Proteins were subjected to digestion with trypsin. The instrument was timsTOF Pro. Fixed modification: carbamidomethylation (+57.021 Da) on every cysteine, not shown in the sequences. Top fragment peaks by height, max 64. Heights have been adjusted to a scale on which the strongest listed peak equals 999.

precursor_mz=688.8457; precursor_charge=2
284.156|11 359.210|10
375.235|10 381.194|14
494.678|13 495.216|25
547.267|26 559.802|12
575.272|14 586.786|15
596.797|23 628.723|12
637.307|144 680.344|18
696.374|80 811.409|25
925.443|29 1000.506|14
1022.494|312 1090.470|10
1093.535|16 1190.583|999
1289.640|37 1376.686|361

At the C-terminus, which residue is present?
Arginine [R].

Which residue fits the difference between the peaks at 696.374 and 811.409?
Observed 115.035, residue mass 115.027, matched to aspartate (D).

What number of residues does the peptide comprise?
Number of residues: 13.

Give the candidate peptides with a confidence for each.
SVPAPNDPSHLSR - 0.99

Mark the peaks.
b3 at 284.156 | y3 at 375.235 | internal PAPND at 495.216 | y10^2 at 547.267 | y11-18^2 at 586.786 | parent-17^2 at 680.344 | y6 at 696.374 | y7 at 811.409 | y8 at 925.443 | y9 at 1022.494 | y10 at 1093.535 | y11 at 1190.583 | y12 at 1289.640 | parent at 1376.686

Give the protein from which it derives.
PH domain-containing protein (PDIGIT_LOCUS12013, A0A9W4UPQ9), residues 11 to 23.

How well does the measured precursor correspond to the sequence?
Compared with the calculated m/z (688.8495), the error amounts to -5.5 ppm.

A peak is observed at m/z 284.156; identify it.
The peak at m/z 284.156 belongs to b3, i.e. the first 3 residues (SVP), charge 1+.